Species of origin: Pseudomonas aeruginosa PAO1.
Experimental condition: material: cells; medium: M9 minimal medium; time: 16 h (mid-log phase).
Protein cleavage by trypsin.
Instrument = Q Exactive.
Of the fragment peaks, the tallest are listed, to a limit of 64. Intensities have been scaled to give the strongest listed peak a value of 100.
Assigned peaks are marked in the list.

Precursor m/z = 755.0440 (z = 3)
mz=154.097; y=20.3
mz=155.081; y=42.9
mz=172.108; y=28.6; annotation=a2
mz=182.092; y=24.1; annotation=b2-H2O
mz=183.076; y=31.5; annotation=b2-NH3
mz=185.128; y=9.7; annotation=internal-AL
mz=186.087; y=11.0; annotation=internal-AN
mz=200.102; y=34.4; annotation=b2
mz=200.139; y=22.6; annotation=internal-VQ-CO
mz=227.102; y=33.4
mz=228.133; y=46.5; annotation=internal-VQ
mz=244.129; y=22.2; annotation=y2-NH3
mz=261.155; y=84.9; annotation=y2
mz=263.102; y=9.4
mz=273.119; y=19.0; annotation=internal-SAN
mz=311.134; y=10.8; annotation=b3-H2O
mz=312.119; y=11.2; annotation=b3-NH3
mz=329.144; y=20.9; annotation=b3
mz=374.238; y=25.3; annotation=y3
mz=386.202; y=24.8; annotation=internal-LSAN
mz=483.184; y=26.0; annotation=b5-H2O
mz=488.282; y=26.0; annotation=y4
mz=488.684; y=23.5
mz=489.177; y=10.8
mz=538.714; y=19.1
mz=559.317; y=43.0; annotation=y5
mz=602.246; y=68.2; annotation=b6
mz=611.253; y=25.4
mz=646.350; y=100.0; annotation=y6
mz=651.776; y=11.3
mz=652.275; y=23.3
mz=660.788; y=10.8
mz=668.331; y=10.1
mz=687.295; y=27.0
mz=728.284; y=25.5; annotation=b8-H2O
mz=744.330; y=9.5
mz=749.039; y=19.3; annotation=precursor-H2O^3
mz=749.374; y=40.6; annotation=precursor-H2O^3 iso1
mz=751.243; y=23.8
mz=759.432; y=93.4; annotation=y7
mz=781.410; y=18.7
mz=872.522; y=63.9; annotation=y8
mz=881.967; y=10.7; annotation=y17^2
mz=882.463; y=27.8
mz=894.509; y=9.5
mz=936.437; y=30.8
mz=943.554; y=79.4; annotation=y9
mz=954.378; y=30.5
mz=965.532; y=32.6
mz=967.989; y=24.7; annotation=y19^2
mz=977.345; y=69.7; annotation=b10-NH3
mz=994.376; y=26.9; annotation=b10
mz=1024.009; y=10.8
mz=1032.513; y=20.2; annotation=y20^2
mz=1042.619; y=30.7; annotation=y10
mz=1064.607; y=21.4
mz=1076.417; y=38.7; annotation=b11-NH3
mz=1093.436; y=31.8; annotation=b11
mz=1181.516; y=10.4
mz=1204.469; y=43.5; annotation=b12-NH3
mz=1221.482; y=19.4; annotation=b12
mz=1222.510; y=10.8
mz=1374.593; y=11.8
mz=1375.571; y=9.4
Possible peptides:
#1 QAEGDTGSPEVQVALLSANINK plus a sodium ion in place of a proton (+21.982 Da), site not determined (probable, 90%)
Taxon: Pseudomonas aeruginosa | Observed mass: 2262.110 Da